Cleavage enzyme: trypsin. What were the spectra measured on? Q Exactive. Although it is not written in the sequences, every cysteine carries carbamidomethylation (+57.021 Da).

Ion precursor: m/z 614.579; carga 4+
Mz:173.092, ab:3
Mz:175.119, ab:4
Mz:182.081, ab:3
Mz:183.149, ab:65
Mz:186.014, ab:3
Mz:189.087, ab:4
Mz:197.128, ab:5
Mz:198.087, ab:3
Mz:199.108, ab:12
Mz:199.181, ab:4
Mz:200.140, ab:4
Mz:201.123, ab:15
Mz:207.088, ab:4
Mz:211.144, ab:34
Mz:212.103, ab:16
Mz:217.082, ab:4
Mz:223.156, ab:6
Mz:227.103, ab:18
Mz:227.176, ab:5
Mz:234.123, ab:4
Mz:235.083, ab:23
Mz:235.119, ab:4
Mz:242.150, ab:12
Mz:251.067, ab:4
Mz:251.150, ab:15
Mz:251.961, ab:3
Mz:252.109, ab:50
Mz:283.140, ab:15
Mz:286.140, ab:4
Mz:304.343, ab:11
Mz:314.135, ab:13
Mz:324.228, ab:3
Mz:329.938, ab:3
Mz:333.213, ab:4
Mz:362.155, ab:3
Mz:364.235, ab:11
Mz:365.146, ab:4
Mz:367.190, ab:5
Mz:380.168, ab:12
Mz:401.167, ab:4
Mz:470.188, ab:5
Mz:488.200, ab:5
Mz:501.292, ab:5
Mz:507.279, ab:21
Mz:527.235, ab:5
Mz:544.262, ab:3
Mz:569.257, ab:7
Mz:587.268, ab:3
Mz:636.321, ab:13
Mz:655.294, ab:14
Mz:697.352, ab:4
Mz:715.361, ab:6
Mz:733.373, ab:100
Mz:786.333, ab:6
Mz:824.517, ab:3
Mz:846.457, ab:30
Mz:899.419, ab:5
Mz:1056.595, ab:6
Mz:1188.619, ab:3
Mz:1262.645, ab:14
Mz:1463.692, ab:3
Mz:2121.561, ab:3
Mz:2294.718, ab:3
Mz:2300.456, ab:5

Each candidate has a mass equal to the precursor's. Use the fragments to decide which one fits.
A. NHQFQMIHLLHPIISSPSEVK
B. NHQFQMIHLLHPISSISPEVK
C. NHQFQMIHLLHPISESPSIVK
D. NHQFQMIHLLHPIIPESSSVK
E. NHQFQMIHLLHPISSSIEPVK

D, peptide NHQFQMIHLLHPIIPESSSVK.

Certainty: 0.99
Assigned peaks: y7 (733.373) | internal PI-CO (183.149) | b2 (252.109) | internal PI (211.144) | y8 (846.457) | b2-NH3 (235.083) | y5 (507.279) | internal PE (227.103) | internal IH (251.150) | b5 (655.294) | b10 (1262.645) | internal PES (314.135) | y6 (636.321) | internal PE-CO (199.108) | b3 (380.168) | internal IHL (364.235) | y10 (1056.595) | internal IH-CO (223.156) | y7-H2O (715.361) | b6 (786.333) | b7 (899.419) | y7(2+) (367.190) | internal PESSS (488.200) | b4 (527.235) | internal HLLH (501.292) | internal LL (227.176) | internal ES (217.082) | internal LL-CO (199.181) | internal ES-CO (189.087) | y3 (333.213) | internal HP (235.119) | internal PESS (401.167) | internal PESSSV (587.268) | internal PII (324.228) | b3-H2O (362.155)